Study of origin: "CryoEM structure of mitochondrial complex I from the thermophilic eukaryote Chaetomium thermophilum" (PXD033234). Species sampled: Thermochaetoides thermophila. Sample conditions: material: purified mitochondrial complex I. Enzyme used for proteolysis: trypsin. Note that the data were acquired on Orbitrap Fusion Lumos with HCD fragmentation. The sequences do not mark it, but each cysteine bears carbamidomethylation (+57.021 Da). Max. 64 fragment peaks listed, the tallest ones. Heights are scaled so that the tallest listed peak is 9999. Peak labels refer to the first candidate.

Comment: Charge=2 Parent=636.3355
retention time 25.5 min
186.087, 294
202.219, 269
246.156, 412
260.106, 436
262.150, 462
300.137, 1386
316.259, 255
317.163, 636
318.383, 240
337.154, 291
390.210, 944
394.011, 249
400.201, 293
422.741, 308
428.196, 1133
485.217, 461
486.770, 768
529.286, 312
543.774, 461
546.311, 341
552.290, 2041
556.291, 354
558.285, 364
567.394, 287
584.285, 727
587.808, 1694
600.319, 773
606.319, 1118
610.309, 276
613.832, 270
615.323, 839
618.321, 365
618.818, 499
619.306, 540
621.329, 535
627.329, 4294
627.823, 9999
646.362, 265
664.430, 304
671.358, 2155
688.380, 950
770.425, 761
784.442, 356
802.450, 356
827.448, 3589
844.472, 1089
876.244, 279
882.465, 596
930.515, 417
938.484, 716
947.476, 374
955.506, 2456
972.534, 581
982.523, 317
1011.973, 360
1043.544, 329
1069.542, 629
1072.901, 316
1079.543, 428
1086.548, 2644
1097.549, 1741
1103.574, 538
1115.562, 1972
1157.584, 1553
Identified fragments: 262.150 [y2 +SR], 390.210 [y3 +Q], 546.311 [y4 +R], 688.380 [y6 +AA], 844.472 [y8 +GV], 422.741 [y8^2], 972.534 [y9 +Q], 486.770 [y9^2], 1103.574 [y10 +M], 552.290 [y10^2], 587.808 [y11^2 +A], 300.137 [b3 +PAM], 428.196 [b4 +Q], 485.217 [b5 +G], 584.285 [b6 +V], 882.465 [b9 +AAR], 1097.549 [b11 +QS], 529.286 [y4-NH3], 600.319 [y5-NH3], 671.358 [y6-NH3], 770.425 [y7-NH3], 827.448 [y8-NH3], 955.506 [y9-NH3], 1086.548 [y10-NH3], 543.774 [y10-NH3^2], 1157.584 [y11-NH3], 1079.543 [b11-H2O], 400.201 [a4], 556.291 [a6], 627.329 [precursor-H2O^2], 627.823 [precursor-NH3^2], 186.087 [int QG], 260.106 [int MQ]
Possible sequences:
1. PAMQGVAARQSR: 99%
Molecular formula: C51H90N20O16S | Protein match: NADH-ubiquinone oxidoreductase-like protein (CTHT_0011100, G0S0S8) | Organism: Chaetomium thermophilum | Neutral mass: 1270.656 Da | Specificity: one end was not made by the enzyme